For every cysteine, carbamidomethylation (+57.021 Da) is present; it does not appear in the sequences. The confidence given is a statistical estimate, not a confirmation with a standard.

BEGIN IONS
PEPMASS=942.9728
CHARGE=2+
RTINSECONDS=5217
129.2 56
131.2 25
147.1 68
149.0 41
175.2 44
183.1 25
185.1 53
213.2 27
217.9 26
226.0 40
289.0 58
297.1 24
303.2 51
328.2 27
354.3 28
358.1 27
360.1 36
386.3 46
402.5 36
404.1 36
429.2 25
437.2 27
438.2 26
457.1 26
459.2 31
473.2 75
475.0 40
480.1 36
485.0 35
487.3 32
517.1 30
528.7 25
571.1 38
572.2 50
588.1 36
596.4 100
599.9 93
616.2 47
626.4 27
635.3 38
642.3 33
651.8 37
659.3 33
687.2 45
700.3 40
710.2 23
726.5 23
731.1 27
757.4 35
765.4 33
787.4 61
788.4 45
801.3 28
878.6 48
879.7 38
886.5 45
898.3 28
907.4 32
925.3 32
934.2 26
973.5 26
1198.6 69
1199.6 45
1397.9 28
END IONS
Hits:
1) VLDCGAAPGAWSQVAVQR | 99%
Calculated monoisotopic mass: 1883.9312 Da; Mass error: -0.1 ppm; Share of listed intensity explained: 35%; Protein match: rRNA methyltransferase 2, mitochondrial (Mrm2, Q9CPY0); Residues: 76-93; Protein's organism: Mus musculus; Measured neutral mass: 1883.931 Da
Assigned peaks:
175.2 y(1)
303.2 y(2)
473.2 y(4)
572.2 y(5)
700.3 y(6)
787.4 y(7)
973.5 y(8)
1198.6 y(11)
599.9 y(11)(2+)
635.3 y(12)(2+)
213.2 b(2)
328.2 b(3)
616.2 b(6)
687.2 b(7)
626.4 y(12)-18(2+)
185.1 a(2)
659.3 a(7)
934.2 p-18(2+)
1199.6 y(11) isotope

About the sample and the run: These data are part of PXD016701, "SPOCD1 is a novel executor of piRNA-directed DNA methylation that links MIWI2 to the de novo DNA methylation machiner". Origin (species): Mus musculus. Sample details: material: foetal testis; time: embryonic day 16.5; genotype: wild type; treatment: benzonase; extract: anti-HA immunoprecipitation. Cleaved with trypsin. The peptide ions were fragmented by HCD; the mass spectrometer was Orbitrap Fusion Lumos. The fragment scans are low resolution (about ±0.5 m/z).